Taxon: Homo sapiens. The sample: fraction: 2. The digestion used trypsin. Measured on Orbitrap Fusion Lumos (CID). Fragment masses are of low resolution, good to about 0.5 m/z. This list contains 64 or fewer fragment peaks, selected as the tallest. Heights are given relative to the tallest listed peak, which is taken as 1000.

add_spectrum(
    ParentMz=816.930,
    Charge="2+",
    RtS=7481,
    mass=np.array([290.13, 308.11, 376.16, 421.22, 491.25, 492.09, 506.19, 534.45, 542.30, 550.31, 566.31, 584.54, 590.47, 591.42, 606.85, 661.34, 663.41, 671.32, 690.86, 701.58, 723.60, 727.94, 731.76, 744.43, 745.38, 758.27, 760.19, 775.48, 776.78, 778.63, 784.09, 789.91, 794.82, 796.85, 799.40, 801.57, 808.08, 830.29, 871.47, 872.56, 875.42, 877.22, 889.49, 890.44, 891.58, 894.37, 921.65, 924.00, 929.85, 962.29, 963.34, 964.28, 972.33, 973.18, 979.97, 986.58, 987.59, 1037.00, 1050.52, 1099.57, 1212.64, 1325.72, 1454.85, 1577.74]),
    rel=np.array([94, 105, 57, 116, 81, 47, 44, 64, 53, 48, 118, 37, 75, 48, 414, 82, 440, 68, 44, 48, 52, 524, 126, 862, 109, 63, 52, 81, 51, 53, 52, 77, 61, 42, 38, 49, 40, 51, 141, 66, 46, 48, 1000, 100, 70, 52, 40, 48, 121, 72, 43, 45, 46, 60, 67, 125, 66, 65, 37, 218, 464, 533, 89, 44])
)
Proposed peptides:
* [TMT6plex]-VAAAESMPLLLEC[Carbamidomethyl]: 99%
PTMs: a TMT 6/10/11-plex tag on the N-terminus and carbamidomethylation on C13 | Bond coverage: 9 of 12 | Protein match: Importin-5 (IPO5, O00410) | Position in protein: 721-733 | Neutral mass: 1631.845 Da | Residues the ladder does not order: V1-A4
Identified fragments:
- 308.11: y2+
- 421.22: y3+
- 744.43: y6+
- 875.42: y7+
- 542.30: b4+
- 671.32: b5+
- 889.49: b7+
- 986.58: b8+
- 1099.57: b9+
- 1212.64: b10+
- 1325.72: b11+
- 1454.85: b12+
- 290.13: y2-H2O+
- 871.47: b7-H2O+
- 808.08: precursor-H2O++
- 745.38: y6+ isotope
- 872.56: b7-H2O+ isotope
- 890.44: b7+ isotope
- 987.59: b8+ isotope